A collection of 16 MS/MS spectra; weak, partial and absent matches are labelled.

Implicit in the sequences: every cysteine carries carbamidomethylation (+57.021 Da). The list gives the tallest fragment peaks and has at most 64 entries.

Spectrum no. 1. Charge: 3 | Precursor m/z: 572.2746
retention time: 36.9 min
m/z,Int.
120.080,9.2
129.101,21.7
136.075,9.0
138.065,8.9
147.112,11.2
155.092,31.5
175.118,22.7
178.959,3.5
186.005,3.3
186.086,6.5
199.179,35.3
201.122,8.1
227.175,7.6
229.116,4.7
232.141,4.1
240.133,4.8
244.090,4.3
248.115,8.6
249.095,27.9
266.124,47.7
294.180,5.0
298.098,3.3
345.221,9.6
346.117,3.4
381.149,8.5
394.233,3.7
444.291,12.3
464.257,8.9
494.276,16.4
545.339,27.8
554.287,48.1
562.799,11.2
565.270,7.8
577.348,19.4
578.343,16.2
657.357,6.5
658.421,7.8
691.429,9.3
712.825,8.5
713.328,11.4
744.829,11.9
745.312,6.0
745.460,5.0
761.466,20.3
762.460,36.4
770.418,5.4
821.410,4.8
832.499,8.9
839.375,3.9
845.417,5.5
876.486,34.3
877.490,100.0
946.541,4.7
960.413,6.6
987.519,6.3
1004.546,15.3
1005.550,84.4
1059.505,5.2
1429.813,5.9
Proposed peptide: unidentified

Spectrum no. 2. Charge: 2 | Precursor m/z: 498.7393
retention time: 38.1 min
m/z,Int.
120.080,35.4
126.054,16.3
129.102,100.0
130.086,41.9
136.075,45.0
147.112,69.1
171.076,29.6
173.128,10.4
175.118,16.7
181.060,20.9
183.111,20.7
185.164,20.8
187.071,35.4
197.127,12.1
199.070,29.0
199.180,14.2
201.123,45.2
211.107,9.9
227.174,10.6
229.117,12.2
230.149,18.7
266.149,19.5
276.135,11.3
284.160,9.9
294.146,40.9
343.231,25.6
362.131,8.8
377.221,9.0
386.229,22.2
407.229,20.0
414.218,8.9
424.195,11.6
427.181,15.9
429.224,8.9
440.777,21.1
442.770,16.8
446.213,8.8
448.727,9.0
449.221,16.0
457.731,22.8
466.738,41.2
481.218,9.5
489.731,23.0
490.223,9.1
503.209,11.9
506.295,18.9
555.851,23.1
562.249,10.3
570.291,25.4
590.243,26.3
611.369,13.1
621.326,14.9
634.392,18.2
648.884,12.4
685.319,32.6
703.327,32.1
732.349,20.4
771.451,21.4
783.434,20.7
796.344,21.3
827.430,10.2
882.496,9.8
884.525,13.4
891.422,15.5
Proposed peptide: no confident match

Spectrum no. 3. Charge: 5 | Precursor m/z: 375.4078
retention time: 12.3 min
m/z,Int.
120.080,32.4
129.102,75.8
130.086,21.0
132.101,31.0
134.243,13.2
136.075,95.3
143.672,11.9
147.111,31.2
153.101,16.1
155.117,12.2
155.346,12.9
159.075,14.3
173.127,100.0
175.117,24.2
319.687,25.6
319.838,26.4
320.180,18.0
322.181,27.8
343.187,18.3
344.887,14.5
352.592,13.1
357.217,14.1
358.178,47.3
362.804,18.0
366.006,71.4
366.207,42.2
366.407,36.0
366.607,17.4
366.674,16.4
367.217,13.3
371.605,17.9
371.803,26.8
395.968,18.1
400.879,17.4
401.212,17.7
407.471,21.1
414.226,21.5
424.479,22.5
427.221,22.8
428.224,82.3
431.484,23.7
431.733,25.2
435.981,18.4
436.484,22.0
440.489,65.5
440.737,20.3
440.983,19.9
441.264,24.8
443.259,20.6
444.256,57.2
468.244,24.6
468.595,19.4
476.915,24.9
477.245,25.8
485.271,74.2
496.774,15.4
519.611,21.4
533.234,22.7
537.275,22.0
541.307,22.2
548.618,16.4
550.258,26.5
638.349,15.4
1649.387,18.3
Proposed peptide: unknown

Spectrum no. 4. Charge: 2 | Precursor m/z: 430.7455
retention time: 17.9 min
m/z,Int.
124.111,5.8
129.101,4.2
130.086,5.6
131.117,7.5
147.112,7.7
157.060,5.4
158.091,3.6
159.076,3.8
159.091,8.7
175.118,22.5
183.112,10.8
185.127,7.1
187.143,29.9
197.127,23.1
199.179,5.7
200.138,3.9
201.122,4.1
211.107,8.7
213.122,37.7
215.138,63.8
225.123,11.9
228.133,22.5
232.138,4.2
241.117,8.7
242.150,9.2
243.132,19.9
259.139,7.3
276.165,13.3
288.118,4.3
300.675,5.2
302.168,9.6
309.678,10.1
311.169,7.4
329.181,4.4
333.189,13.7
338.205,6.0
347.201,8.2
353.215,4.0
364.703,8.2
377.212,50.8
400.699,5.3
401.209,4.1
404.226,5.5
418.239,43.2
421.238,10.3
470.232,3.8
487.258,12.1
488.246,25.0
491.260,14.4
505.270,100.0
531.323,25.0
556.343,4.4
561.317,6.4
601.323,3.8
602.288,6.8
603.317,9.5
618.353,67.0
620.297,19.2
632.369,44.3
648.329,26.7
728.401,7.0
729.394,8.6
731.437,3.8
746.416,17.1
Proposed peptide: ELIQTTR (confidence 0.98)
Mods: none
Order not shown by the fragments: none
Fragment ions:
- 158.091: y1-NH3
- 175.118: y1
- 215.138: a2
- 225.123: b2-H2O
- 242.150: internal-IQ
- 243.132: b2
- 259.139: y2-NH3
- 276.165: y2
- 300.675: y5-H2O++
- 309.678: y5++
- 338.205: b3-H2O
- 377.212: y3
- 487.258: y4-H2O
- 488.246: y4-NH3
- 505.270: y4
- 601.323: y5-NH3
- 618.353: y5
- 731.437: y6

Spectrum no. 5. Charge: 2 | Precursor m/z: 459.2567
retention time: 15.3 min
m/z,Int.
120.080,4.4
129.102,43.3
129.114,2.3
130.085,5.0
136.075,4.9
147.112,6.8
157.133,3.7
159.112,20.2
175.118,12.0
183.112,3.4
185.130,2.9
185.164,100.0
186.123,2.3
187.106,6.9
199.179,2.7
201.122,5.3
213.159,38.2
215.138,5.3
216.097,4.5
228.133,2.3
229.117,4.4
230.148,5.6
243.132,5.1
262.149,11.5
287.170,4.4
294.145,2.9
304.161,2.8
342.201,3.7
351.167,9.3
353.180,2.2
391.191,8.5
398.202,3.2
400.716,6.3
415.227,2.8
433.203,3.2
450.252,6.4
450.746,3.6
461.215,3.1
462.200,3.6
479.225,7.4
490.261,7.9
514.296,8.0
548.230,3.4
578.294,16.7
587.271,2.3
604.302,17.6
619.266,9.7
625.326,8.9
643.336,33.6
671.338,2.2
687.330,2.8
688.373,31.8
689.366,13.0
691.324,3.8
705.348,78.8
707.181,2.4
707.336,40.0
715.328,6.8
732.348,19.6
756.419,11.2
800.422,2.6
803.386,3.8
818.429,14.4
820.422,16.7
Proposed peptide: VLTNVESR (confidence 0.99)
Mods: none
Order not shown by the fragments: none
Fragment ions:
- 129.114: R immonium
- 175.118: y1
- 185.164: a2
- 201.122: internal-VE-CO
- 213.159: b2
- 215.138: internal-LT
- 216.097: internal-TN
- 229.117: internal-VE
- 262.149: y2
- 294.145: y5-NH3++
- 353.180: y6++
- 391.191: y3
- 400.716: y7-H2O++
- 450.252: prec-H2O++
- 450.746: prec-NH3++
- 490.261: y4
- 587.271: y5-NH3
- 604.302: y5
- 687.330: y6-H2O
- 705.348: y6
- 800.422: y7-H2O
- 818.429: y7

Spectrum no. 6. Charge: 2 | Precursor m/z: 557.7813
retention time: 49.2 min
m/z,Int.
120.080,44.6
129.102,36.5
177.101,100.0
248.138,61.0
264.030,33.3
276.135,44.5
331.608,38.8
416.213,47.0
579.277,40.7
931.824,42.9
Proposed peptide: M[Oxidation]KFIETSSR (confidence 0.25)
Fragment ions:
- 120.080: F immonium
- 248.138: a2
- 276.135: b2
- 579.277: y5

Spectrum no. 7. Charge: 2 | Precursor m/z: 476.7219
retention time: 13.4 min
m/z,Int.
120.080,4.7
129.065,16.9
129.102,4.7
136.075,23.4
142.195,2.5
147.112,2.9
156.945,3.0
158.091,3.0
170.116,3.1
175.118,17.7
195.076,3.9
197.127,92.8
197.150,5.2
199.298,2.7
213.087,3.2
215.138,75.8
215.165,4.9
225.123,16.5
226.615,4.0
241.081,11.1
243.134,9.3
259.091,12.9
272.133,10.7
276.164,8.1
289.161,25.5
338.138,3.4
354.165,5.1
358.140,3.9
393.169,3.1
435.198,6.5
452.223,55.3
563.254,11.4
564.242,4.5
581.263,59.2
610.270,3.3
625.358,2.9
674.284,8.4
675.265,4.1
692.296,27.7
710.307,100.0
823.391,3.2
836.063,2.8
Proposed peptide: EIEEYNR (confidence 0.99)
Mods: none
Order not shown by the fragments: none
Fragment ions:
- 136.075: Y immonium
- 158.091: y1-NH3
- 175.118: y1
- 215.138: a2
- 225.123: b2-H2O
- 241.081: internal-EE-H2O
- 243.134: b2
- 259.091: internal-EE
- 272.133: y2-NH3
- 289.161: y2
- 354.165: b3-H2O
- 435.198: y3-NH3
- 452.223: y3
- 563.254: y4-H2O
- 564.242: y4-NH3
- 581.263: y4
- 692.296: y5-H2O
- 710.307: y5
- 823.391: y6

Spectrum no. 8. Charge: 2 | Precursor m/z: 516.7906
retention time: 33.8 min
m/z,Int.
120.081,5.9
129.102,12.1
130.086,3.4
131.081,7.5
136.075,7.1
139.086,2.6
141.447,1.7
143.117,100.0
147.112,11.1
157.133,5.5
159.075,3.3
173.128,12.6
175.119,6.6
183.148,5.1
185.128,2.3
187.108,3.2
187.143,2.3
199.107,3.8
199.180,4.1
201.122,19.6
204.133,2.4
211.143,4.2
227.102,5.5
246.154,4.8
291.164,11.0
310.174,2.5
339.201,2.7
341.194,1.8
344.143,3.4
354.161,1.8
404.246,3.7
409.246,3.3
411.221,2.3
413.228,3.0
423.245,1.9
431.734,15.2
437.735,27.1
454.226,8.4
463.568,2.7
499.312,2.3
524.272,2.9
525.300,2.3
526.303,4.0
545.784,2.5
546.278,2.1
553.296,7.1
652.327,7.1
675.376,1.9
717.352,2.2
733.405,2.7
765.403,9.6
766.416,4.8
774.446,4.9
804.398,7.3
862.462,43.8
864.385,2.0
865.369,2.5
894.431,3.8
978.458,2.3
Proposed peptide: no peptide assigned

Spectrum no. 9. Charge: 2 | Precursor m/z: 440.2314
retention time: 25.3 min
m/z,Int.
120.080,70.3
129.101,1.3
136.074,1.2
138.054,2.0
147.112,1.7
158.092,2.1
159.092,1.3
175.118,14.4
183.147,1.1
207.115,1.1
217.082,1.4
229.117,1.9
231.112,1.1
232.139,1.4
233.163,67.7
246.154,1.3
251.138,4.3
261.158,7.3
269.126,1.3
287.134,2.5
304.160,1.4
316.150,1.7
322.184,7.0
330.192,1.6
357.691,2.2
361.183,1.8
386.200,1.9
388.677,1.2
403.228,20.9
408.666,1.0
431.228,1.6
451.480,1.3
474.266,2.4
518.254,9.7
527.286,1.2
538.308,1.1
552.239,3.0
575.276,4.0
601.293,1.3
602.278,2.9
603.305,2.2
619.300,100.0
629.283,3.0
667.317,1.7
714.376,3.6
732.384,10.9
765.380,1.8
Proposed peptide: no reliable match

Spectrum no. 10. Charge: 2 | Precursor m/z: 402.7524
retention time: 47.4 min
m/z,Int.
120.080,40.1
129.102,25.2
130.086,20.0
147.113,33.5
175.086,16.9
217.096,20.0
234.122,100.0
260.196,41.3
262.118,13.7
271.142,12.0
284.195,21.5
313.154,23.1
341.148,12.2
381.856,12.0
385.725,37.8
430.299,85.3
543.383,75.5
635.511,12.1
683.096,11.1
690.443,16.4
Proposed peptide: NFLGILK (confidence 0.90)
Mods: none
Order not shown by the fragments: G4-I5
Fragment ions:
- 120.080: F immonium
- 129.102: y1-H2O
- 130.086: y1-NH3
- 147.113: y1
- 234.122: a2
- 260.196: y2
- 262.118: b2
- 284.195: internal-LGI
- 430.299: y4
- 543.383: y5
- 690.443: y6

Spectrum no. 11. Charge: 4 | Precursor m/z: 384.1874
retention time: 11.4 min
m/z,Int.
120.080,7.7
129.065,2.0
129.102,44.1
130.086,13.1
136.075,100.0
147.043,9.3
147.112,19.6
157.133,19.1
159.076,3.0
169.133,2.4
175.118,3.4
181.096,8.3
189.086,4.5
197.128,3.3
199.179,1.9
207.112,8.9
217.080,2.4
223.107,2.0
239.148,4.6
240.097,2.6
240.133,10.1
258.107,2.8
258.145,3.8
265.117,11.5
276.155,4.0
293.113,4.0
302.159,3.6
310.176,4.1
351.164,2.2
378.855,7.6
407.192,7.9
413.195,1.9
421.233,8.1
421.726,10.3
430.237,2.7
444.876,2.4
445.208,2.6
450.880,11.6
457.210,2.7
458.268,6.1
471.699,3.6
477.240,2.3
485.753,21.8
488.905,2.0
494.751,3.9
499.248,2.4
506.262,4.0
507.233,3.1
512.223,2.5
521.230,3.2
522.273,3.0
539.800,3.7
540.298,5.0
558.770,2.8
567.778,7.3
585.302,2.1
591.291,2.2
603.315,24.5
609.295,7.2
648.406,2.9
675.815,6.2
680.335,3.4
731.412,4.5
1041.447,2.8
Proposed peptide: unknown

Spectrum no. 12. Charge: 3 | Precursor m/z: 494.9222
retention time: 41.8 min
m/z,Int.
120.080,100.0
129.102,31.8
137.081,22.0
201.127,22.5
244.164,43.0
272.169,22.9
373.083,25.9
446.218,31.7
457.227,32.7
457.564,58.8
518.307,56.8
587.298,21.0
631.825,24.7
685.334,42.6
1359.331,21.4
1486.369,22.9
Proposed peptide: no peptide assigned

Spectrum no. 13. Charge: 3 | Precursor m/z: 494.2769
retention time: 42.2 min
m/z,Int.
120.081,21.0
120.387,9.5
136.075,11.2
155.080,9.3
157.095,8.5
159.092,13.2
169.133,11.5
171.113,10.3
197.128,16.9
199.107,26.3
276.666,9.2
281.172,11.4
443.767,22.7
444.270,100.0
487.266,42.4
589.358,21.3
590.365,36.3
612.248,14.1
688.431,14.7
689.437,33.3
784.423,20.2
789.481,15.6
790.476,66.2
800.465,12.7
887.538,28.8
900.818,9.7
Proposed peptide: GLGINPETVLNPTR (confidence 0.60)
Fragment ions:
- 171.113: b2
- 487.266: y4
- 800.465: y7

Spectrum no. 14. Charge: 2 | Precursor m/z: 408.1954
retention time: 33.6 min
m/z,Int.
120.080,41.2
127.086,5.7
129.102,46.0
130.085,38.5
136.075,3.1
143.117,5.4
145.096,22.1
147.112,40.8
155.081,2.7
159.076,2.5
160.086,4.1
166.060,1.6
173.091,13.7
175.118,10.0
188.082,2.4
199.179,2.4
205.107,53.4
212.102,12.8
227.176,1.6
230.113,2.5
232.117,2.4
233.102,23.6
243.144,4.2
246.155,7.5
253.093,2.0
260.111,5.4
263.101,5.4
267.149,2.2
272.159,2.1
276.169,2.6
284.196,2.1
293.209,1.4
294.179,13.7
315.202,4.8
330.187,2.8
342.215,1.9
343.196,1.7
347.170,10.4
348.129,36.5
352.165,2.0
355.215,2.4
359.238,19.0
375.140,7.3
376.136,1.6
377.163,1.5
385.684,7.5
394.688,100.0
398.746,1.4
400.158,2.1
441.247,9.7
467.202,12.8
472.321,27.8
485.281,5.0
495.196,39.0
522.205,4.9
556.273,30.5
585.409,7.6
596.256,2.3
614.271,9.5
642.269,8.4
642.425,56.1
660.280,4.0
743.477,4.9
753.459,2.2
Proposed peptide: no confident match

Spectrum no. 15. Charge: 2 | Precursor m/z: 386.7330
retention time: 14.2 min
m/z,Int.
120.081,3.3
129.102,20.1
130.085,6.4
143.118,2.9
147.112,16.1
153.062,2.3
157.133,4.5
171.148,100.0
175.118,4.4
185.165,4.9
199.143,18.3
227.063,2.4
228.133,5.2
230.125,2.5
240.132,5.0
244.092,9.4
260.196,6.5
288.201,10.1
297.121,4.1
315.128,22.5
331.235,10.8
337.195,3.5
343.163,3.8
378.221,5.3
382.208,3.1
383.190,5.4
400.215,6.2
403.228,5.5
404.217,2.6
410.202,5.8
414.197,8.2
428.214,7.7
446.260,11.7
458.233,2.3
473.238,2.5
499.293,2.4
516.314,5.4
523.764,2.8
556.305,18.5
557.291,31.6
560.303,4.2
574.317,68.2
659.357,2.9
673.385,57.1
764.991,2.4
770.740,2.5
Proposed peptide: VVQDAIK (confidence 0.98)
Mods: none
Order not shown by the fragments: none
Fragment ions:
- 129.102: y1-H2O
- 130.085: y1-NH3
- 147.112: y1
- 171.148: a2
- 199.143: b2
- 228.133: internal-VQ
- 244.092: internal-QD
- 260.196: y2
- 315.128: internal-QDA
- 331.235: y3
- 337.195: y6++
- 343.163: internal-VQD
- 414.197: internal-VQDA
- 428.214: internal-QDAI
- 446.260: y4
- 556.305: y5-H2O
- 557.291: y5-NH3
- 574.317: y5
- 673.385: y6

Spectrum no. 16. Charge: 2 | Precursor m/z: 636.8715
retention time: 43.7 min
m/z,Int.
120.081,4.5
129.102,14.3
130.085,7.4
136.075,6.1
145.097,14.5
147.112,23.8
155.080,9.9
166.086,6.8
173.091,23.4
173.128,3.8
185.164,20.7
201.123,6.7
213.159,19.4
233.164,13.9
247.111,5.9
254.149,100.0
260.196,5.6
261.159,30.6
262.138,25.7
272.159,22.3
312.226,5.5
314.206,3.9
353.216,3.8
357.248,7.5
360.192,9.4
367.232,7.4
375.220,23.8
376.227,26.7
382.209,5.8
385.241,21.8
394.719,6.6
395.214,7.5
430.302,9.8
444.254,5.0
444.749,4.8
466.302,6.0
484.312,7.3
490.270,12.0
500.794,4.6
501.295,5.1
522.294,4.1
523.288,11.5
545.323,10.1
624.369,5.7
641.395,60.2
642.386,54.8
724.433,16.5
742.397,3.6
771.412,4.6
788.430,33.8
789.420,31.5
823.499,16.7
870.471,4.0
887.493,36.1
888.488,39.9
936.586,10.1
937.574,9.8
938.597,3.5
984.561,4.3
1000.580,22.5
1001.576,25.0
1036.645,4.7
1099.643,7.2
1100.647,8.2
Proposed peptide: ATVLVM[Oxidation]PNGLLK picked at isotope +1 (confidence 0.90)
Mods: oxidation on M6
Order not shown by the fragments: A1-T2, P7-N8, G9-L10
Fragment ions:
- 129.102: y1-H2O
- 130.085: y1-NH3
- 145.097: a2
- 147.112: y1
- 155.080: b2-H2O
- 173.091: b2
- 173.128: internal-TV-CO
- 185.164: internal-VL-CO
- 201.123: internal-TV
- 213.159: internal-VL
- 247.111: internal-VM[Oxidation]
- 254.149: b3-H2O
- 260.196: y2
- 272.159: b3
- 312.226: internal-VLV
- 314.206: internal-TVL
- 357.248: a4
- 360.192: internal-LVM[Oxidation]
- 367.232: b4-H2O
- 382.209: internal-PNGL
- 385.241: b4
- 394.719: y7++
- 430.302: y4
- 444.254: y8++
- 466.302: b5-H2O
- 484.312: b5
- 500.794: y9++
- 501.295: y9++ M+1
- 624.369: y6-NH3
- 641.395: y6
- 724.433: y7-CH4SO
- 788.430: y7
- 823.499: y8-CH4SO
- 870.471: y8-NH3
- 887.493: y8
- 936.586: y9-CH4SO
- 1000.580: y9
- 1001.576: y9 M+1
- 1099.643: y10
- 1100.647: y10 M+1

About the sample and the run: The biological material was derived from Caenorhabditis elegans. Recorded for this sample: material: embryos; treatment: heat stress (26 °C); extract: GFP-Trap immunoprecipitation. Digestion of the proteins employed trypsin. For these measurements the instrument was Orbitrap Exploris 480 and fragmentation was done by HCD.